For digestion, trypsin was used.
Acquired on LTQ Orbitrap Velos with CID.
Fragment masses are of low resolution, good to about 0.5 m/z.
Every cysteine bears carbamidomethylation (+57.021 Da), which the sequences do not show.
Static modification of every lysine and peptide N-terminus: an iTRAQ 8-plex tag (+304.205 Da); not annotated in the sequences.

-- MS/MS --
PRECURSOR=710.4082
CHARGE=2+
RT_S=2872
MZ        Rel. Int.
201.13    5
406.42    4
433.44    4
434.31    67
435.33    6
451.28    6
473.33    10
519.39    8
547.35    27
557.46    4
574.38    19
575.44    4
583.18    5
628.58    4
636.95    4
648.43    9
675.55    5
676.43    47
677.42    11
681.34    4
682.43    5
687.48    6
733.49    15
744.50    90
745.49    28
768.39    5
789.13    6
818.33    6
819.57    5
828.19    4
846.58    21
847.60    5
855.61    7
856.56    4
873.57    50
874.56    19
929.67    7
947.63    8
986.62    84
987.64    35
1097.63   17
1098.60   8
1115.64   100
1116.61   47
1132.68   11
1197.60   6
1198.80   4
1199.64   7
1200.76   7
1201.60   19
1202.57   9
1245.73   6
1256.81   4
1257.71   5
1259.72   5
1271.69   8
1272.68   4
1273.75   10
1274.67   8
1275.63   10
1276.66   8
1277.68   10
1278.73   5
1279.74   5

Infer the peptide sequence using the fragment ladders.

At charge 2+, a precursor m/z of 710.4082 gives a neutral mass of 1418.802 Da.

y ions, from the C-terminus, starting at water plus a proton (19.018):
y(n) 473.33: +454.31 = a gap, not read here
y(n) 574.38: +101.05 = T
y(n) 687.48: +113.10 = L/I
y(n) 744.50: +57.02 = G
y(n) 873.57: +129.07 = E
y(n) 986.62: +113.05 = L/I
From the final y ion to the full peptide (MH+): 433.19 = E with the terminal +304.21

The b ions, taken from the N-terminus, build up from a proton (1.007):
b1 434.31: +433.30 = E with the terminal +304.21
b2 547.35: +113.04 = L/I
b3 676.43: +129.08 = E
b4 733.49: +57.06 = G
b5 846.58: +113.09 = L/I
b6 947.63: +101.05 = T
b8 1132.68: +185.05 = a gap that fits A + N, or G + Q (order open)
b9 1245.73: +113.05 = L/I
The last b ion falls 156.07 short of MH+ minus water, which corresponds to R

Putting the steps together: ELEGLT(185.05 Da)LR. This is not a full sequence. Read L as L or I.

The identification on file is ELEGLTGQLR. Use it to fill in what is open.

185.05 = GQ (calculated 185.080)
Total: 1418.804 Da calculated, 1418.802 Da from the precursor.

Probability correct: 99%
Fragment annotation: 406.42 [a1], 434.31 [b1], 435.33 [b1 iso1], 473.33 [y4], 519.39 [a2], 547.35 [b2], 574.38 [y5], 575.44 [y5 iso1], 648.43 [a3], 676.43 [b3], 677.42 [b3 iso1], 687.48 [y6], 733.49 [b4], 744.50 [y7], 745.49 [y7 iso1], 846.58 [b5], 847.60 [b5 iso1], 855.61 [y8-H2O], 873.57 [y8], 874.56 [y8 iso1], 929.67 [b6-H2O], 947.63 [b6], 986.62 [y9], 987.64 [y9 iso1], 1115.64 [b8-NH3], 1116.61 [b8-NH3 iso1], 1132.68 [b8], 1245.73 [b9]